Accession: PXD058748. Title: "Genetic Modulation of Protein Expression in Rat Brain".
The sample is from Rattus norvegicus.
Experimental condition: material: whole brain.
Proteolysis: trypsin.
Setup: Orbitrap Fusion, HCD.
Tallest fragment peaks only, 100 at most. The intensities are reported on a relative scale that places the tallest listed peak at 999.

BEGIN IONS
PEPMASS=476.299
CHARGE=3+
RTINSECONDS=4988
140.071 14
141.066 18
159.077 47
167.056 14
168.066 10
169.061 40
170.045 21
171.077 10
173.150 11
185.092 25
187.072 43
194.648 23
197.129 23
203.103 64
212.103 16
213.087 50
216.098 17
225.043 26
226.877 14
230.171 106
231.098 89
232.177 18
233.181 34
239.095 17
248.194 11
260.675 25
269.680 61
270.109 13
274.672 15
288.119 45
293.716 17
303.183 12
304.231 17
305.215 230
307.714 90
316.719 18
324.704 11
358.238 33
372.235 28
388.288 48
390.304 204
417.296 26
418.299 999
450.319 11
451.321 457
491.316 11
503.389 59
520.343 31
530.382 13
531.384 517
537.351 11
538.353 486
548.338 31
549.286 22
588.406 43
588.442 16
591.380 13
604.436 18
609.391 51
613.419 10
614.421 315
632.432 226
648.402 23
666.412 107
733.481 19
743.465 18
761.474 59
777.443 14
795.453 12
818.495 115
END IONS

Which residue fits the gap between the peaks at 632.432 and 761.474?
The spacing comes out at 129.042. That corresponds to glutamate (E), residue mass 129.043.

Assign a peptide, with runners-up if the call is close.
(tmtpro)-LITEGASK(tmtpro) - 99%

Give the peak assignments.
int. AS-H2O 141.066 | int. AS 159.077 | int. EG-H2O 169.061 | int. EG 187.072 | int. TE-CO 203.103 | int. TE-H2O 213.087 | int. GAS 216.098 | int. TE 231.098 | y2-H2O++ 260.675 | y2++ 269.680 | int. TEG-H2O 270.109 | int. TEG 288.119 | cleaved tag 305.215 | y4-H2O++ 324.704 | a1+ 390.304 | b1+ 418.299 | y1+ 451.321 | a2+ 503.389 | y2-H2O+ 520.343 | b2+ 531.384 | y2+ 538.353 | y3-H2O+ 591.380 | a3+ 604.436 | y3+ 609.391 | b3-H2O+ 614.421 | b3+ 632.432 | y4-H2O+ 648.402 | y4+ 666.412 | a4+ 733.481 | b4-H2O+ 743.465 | b4+ 761.474 | y5-H2O+ 777.443 | y5+ 795.453 | b5+ 818.495

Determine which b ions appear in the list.
b1, b2, b3, b4 and b5.

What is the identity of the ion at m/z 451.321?
Ion y1+ is the peak at m/z 451.321: the last residue (K), charge 1+.

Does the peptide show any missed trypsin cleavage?
No missed cleavages.

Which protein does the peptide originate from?
Isocitrate dehydrogenase [NAD] subunit alpha, mitochondrial (Idh3a, Q99NA5), residues 170 to 177.